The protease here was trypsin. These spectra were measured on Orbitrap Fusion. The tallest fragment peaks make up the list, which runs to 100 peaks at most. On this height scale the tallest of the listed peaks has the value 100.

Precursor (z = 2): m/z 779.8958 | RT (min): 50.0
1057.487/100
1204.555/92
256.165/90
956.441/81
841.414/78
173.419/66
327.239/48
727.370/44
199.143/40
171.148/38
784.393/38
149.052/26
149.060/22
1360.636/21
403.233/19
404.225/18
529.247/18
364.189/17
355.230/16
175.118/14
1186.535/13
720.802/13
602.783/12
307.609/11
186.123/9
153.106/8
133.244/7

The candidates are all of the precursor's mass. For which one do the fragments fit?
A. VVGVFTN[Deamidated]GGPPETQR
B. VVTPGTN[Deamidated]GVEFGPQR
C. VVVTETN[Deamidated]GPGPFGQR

It is A, VVGVFTN[Deamidated]GGPPETQR.

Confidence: almost certain, 99%
Peak identities: 171.148 a2, 175.118 y1, 199.143 b2, 256.165 b3, 327.239 a4, 355.230 b4, 403.233 int(VGVF), 404.225 y3, 529.247 y10^2, 602.783 y11^2, 727.370 y6, 784.393 y7, 841.414 y8, 956.441 y9, 1057.487 y10, 1186.535 y11-H2O, 1204.555 y11, 1360.636 y13